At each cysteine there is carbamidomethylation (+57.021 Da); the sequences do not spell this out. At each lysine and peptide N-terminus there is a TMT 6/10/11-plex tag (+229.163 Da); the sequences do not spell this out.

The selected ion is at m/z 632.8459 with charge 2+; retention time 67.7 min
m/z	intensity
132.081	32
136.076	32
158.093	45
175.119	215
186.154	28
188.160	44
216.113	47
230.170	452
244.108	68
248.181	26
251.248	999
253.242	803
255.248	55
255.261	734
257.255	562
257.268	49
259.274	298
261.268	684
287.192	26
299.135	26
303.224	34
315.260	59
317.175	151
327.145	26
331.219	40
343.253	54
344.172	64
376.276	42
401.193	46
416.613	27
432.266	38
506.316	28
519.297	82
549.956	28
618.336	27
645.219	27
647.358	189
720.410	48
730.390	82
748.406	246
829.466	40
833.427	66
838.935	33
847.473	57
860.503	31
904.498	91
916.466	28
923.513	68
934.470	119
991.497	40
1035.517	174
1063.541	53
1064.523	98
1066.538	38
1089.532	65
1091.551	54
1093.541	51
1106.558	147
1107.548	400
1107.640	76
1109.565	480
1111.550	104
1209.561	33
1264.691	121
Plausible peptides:
  TTSQTVGWR - 99%
Molecular formula: C52[13C]4H90N15[15N]O17
Calculated mass: 1263.6774 Da
Bond coverage: 8 of 8
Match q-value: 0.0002
Taxon: Mytilus galloprovincialis
Fragment assignments:
- 158.093: y1-NH3
- 175.119: y1
- 230.170: intact tag
- 303.224: a1
- 331.219: b1
- 344.172: y2-NH3
- 401.193: y3-NH3
- 432.266: b2
- 519.297: b3
- 618.336: y5
- 647.358: b4
- 720.410: a5
- 730.390: b5-H2O
- 748.406: b5
- 829.466: b6-H2O
- 833.427: y7
- 847.473: b6
- 904.498: b7
- 916.466: y8-H2O
- 934.470: y8
- 1264.691: p

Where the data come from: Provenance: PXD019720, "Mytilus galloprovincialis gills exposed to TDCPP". Organism: Mytilus galloprovincialis. Experimental condition: run type: fraction series; material: gills; mixed conditions: control, solvent control (acetone) and TDCPP 10 µg/L at 7 and 28 days; extract: high pH reversed-phase peptide fraction; fraction: fraction 6. The proteins were cleaved with trypsin. Acquisition instrument: LTQ Orbitrap Elite.